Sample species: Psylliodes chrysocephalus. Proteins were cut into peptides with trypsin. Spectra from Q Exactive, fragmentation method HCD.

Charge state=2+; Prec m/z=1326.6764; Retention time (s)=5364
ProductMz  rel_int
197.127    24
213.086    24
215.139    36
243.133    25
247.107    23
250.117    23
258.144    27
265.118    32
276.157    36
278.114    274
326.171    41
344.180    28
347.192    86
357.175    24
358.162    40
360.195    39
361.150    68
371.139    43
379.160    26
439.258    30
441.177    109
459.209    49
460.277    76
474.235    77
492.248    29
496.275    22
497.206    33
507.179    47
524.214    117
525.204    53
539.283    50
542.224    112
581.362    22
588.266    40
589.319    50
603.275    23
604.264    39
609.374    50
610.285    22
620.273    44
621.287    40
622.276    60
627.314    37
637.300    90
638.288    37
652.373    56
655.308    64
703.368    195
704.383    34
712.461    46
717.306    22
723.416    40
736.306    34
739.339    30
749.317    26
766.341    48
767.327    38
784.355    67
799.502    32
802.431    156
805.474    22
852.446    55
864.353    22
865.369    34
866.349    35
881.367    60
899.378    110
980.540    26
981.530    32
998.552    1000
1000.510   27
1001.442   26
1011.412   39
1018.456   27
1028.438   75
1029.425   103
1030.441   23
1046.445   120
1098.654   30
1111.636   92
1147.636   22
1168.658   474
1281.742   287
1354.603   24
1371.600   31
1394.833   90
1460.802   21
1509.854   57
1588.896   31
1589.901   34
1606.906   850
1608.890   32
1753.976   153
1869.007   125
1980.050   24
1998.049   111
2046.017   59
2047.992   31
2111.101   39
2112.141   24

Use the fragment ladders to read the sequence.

The precursor at m/z 1326.6764 with charge 2+ has a neutral mass of 2651.338 Da.

Starting from water plus a proton (19.018), the y series reads from the C-terminus:
y2 276.157: +257.139 = perhaps E + K, or R + T (order unknown)
y3 347.192: +71.035 = A
y4 460.277: +113.085 = L/I
y5 589.319: +129.042 = E
y6 703.368: +114.049 = N
y7 802.431: +99.063 = V
y9 998.552: +196.121 = perhaps P + V (order unknown)
y10 1111.636: +113.084 = L/I
y11 1168.658: +57.022 = G
y12 1281.742: +113.084 = L/I
y13 1394.833: +113.091 = L/I
y14 1509.854: +115.021 = D
y15 1606.906: +97.052 = P
y16 1753.976: +147.070 = F
y17 1869.007: +115.031 = D
y18 1998.049: +129.042 = E
What is left from the last y ion to MH+: 654.30 = residues not identified by this step

Series: b; read from: N-terminus; start: a proton (1.007):
b2 278.114: +277.107 = perhaps N + Y (order unknown)
b3 441.177: +163.063 = Y
b4 542.224: +101.047 = T
b5 655.308: +113.084 = L/I
b6 784.355: +129.047 = E
b7 899.378: +115.023 = D
b8 1046.445: +147.067 = F
b 1371.600: +325.155 = residues not identified by this step

From these steps alone: [277.107 Da]YTLEDFPDLLGL[196.121 Da]VNELA[257.139 Da]. Mass does not tell L from I, so L stands for either.

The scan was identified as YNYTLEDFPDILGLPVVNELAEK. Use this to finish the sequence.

277.107: YN, 277.106 by calculation
196.121: PV, 196.121 by calculation
257.139: EK, 257.138 by calculation
The peptide's calculated mass is 2651.337 Da.

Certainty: very high, 99%
Marked peaks: 998.55 y9, 1606.91 y15, 1168.66 y11, 1281.74 y12, 278.11 b2, 703.37 y6, 802.43 y7, 1753.98 y16, 1869.01 y17, 1046.45 b8, 524.21 b4-H2O, 542.22 b4, 1998.05 y18, 899.38 b7, 441.18 b3, 1029.43 b8-NH3, 1111.64 y10, 637.30 b5-H2O, 1394.83 y13, 347.19 y3, 460.28 y4, 1028.44 b8-H2O, 361.15 int NYT-H2O, 784.36 b6, 655.31 b5, 881.37 b7-H2O, 2046.02 b18-H2O, 1509.85 y14, 525.20 b4-NH3, 589.32 y5, 539.28 int PVVNE, 459.21 int TLED, 766.34 b6-H2O, 326.17 int PDI, 358.16 int LED, 767.33 b6-NH3, 638.29 b5-NH3, 627.31 a5, 276.16 y2, 215.14 int TL, 1589.90 y15-H2O+i, 265.12 int YT, 981.53 y9-NH3, 1588.90 y15-H2O, 1371.60 b11, 439.26 int PDIL, 492.25 int NYTL, 344.18 int TLE, 1018.46 a8, 258.14 y2-H2O, 980.54 y9-H2O, 379.16 int NYT, 243.13 int LE, 1980.05 y18-H2O, 357.18 int NEL, 197.13 int PV, 213.09 int PD, 247.11 int YT-H2O, 250.12 a2, 496.28 int PDILG